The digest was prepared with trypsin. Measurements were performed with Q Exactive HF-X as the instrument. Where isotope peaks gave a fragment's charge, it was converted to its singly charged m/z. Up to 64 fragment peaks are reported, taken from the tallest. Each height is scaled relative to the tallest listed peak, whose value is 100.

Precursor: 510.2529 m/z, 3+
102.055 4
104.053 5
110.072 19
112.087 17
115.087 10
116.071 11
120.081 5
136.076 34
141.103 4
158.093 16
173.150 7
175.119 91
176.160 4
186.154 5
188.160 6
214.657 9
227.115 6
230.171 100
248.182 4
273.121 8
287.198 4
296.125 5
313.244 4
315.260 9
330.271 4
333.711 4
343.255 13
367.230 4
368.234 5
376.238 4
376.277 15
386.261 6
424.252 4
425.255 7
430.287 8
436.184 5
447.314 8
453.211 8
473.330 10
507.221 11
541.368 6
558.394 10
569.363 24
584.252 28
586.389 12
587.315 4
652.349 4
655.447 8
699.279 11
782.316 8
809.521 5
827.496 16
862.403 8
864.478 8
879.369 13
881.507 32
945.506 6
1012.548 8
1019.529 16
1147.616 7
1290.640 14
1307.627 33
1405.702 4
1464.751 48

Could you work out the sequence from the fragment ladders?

The precursor m/z of 510.2529 at charge 3+ translates to a neutral mass of 1527.737 Da.

y series, read from the C-terminus, starting from water plus a proton (19.018):
y1 175.119: +156.101 = R
y3 453.211: +278.092 = possibly D + Y, or F + M, or M + M(+15.99)
y4 584.252: +131.041 = M
y5 699.279: +115.027 = D
Interval from the last y ion to the full peptide (MH+): 829.47 = residues left unassigned

b ladder from the N-terminus, baseline proton = 1.007:
b1 343.255: +342.248 = L/I with the terminal +229.16
b2 430.287: +87.032 = S
b3 586.389: +156.102 = R
b? 945.506: +359.117 = residues left unassigned

Given the precursor mass, the b ion at 586.389 and the y ion at 699.279 break bonds that are 244.08 apart: possibly D + E, or M(+15.99) + P

From these steps alone: [+229.1629]-LSR{244.08}DM{278.092}R. Any L could be I.

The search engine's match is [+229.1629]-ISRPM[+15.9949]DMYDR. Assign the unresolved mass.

PM[+15.9949] accounts for the 244.08 gap (calc. 244.088).
YD accounts for the 278.092 gap (calc. 278.090).
The whole peptide comes to 1527.738 Da, against 1527.737 measured.

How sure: high
Peak labels: 104.053 = immonium M, 112.087 = immonium R-NH3, 136.076 = immonium Y, 158.093 = y1-NH3+, 175.119 = y1+, 230.171 = cleaved tag, 273.121 = y2-NH3+, 315.260 = a1+, 333.711 = b4-NH3++, 343.255 = b1+, 430.287 = b2+, 436.184 = y3-NH3+, 453.211 = y3+, 558.394 = a3+, 569.363 = b3-NH3+, 584.252 = y4+, 586.389 = b3+, 699.279 = y5+, 782.316 = y6-CH4SO+, 879.369 = y7-CH4SO+, 881.507 = b6-CH4SO+, 945.506 = b6+, 1012.548 = b7-CH4SO+, 1290.640 = b9-CH4SO+